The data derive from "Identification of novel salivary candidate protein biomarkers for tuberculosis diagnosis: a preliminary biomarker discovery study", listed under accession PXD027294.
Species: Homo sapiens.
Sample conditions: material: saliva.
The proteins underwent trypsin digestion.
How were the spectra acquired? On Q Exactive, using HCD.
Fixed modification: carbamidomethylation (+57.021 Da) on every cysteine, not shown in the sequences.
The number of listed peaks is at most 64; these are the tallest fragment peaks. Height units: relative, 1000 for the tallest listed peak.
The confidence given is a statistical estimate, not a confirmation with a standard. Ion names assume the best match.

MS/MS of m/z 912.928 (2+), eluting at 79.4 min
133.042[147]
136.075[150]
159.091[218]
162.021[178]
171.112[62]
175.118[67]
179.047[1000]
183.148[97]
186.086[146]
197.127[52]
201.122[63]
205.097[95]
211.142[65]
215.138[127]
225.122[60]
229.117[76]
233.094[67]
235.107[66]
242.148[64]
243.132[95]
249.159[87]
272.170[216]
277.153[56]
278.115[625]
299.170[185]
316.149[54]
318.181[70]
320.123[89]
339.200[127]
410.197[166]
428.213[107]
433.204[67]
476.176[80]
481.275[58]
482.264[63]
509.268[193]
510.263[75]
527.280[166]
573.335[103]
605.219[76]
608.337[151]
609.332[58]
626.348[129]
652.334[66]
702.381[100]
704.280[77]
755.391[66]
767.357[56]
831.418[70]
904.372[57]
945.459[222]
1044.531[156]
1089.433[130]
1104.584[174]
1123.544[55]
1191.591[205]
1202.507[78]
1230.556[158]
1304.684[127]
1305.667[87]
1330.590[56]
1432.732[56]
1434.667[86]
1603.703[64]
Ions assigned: 179.047 is y1; 278.115 is y2; 509.268 is b5-H2O; 299.170 is LGQ internal; 527.280 is b5; 410.197 is b4-H2O; 1230.556 is b11; 608.337 is b6-H2O; 133.042 is immonium C(cam); 186.086 is GQ internal; 626.348 is b6; 215.138 is a2; 428.213 is b4; 243.132 is b2; 205.097 is FG internal; 320.123 is DFG internal; 476.176 is VECS internal; 229.117 is VE internal; 318.181 is FGL internal; 433.204 is LDFG internal; 755.391 is b7; 201.122 is SL internal; 171.112 is LG internal; 225.122 is b2-H2O; 316.149 is SLD internal
ID: ELGQVVECSLDFGLVC, probability 0.99
Formula: C78H125N19O27S2; Matched intensity: 52%; Taxon: Homo sapiens; Specificity: one end was not made by the enzyme; Residues the ladder does not order: E1-L2, G3-Q4, C8-D11, F12-L14